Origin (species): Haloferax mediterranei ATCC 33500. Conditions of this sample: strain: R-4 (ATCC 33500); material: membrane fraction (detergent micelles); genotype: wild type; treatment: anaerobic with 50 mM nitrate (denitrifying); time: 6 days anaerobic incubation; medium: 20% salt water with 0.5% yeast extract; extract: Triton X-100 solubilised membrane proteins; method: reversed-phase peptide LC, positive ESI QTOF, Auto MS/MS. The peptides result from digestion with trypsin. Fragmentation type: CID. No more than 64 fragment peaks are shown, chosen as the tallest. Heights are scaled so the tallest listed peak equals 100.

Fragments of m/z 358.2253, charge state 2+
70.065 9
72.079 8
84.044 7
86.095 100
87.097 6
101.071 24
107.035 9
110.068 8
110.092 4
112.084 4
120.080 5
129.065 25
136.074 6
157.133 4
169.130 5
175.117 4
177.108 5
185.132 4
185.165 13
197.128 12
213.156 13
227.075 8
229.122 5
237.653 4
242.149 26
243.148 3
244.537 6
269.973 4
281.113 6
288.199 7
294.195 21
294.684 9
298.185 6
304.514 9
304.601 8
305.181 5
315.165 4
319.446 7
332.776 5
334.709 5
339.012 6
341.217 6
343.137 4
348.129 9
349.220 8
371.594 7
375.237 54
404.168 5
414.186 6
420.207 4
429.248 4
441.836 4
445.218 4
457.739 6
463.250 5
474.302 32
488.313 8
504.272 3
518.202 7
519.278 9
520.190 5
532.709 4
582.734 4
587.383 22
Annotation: 86.10 (L/I immonium) | 375.24 (y3) | 474.30 (y4) | 242.15 (b3) | 129.07 (b2) | 101.07 (a2) | 587.38 (y5) | 294.20 (y5++) | 72.08 (V immonium) | 349.22 (parent-H2O++) | 288.20 (y2) | 341.22 (b4) | 87.10 (L/I immonium isotope) | 237.65 (y4++) | 175.12 (y1)
Putative peptide: GALVSLR, firm, 98%
Theoretical neutral mass: 714.4388 Da
Mass error: -3.9 ppm
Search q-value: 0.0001
Precursor neutral mass: 714.436 Da
Order not shown by the fragments: G1-A2